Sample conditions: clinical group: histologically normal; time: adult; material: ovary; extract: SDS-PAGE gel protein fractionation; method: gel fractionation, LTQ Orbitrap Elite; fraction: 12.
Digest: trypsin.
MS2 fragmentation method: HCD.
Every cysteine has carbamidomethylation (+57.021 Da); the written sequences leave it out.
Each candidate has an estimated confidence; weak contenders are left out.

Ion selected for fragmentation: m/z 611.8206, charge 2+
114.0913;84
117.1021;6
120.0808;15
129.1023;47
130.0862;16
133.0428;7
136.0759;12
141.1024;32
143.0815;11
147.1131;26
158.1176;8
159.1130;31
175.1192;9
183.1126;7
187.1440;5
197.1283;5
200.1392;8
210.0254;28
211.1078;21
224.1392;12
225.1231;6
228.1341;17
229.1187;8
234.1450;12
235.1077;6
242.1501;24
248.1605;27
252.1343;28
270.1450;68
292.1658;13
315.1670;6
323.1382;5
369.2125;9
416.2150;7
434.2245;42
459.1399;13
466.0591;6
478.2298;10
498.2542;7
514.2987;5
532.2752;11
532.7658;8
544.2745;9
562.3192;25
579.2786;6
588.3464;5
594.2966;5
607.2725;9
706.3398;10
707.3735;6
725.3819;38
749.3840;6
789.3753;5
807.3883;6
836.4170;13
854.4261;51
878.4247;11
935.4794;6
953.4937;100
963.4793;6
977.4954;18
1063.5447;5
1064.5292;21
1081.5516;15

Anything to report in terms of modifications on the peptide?
Yes, the peptide carries acetylation on the N-terminus.

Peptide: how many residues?
Residues: 10.

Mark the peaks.
114.0913,a1
129.1023,y1-H2O
130.0862,y1-NH3
136.0759,imm. Y
147.1131,y1
200.1392,int. QV-CO
211.1078,int. VE-H2O
228.1341,int. QV
229.1187,int. VE
242.1501,a2
248.1605,y2
252.1343,b2-H2O
270.1450,b2
292.1658,int. YK
315.1670,int. KGE
369.2125,b3
416.2150,y4-H2O
434.2245,y4
478.2298,int. EYKG
498.2542,b4
532.2752,y9-H2O^2
532.7658,y9-NH3^2
562.3192,y5
707.3735,y6-H2O
725.3819,y6
836.4170,y7-H2O
854.4261,y7
935.4794,y8-H2O
953.4937,y8
1063.5447,y9-H2O
1064.5292,y9-NH3
1081.5516,y9

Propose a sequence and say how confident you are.
(+42.01)-VQVEYKGETK, 0.99

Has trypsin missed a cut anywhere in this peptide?
No cut occurred after K6, so the count is 1.

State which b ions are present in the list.
b2, b3 and b4.

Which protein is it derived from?
Heat shock-related 70 kDa protein 2 (HSPA2, P54652), residues 104 to 113; the same sequence is also encoded elsewhere (other genes: 1).